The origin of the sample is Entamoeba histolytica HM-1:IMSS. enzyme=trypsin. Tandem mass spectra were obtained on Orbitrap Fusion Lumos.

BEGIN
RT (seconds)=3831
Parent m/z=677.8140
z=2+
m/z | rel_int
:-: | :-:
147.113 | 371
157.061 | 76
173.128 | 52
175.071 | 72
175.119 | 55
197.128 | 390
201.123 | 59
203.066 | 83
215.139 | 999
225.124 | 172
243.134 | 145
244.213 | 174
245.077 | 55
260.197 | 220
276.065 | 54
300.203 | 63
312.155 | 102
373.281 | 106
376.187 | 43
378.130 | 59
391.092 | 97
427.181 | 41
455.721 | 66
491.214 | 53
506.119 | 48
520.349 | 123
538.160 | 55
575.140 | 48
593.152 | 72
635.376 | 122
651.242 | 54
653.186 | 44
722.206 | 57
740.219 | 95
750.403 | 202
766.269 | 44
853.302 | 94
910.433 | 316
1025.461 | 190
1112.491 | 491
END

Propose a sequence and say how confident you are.
ELSDC[+57.0215]DDFLIK 99%

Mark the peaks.
147.113: y1 +K, 260.197: y2 +I, 373.281: y3 +L, 520.349: y4 +F, 635.376: y5 +D, 750.403: y6 +D, 910.433: y7 +C[+57.0215], 455.721: y7²⁺, 1025.461: y8 +D, 1112.491: y9 +S, 243.134: b2 +EL, 225.124: b2-H2O, 312.155: b3-H2O, 427.181: b4-H2O, 215.139: a2, 173.128: internal-LS-CO, 175.071: internal-SD-CO, 201.123: internal-LS, 203.066: internal-SD, 276.065: internal-DC[+57.0215], 376.187: internal-DFL, 378.130: internal-DDF, 391.092: internal-DC[+57.0215]D, 491.214: internal-DDFL, 506.119: internal-DC[+57.0215]DD, 538.160: internal-C[+57.0215]DDF

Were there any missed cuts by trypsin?
No missed cleavages.

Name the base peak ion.
At m/z 215.139 the ion is a2, which denotes the first 2 residues (EL), charge 1+, minus CO.

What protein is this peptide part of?
nucleoside-diphosphate kinase (EHI_104360, C4LZ47), residues 192 to 202.

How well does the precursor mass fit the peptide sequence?
The deviation from the calculated m/z of 677.8134 is +0.9 ppm.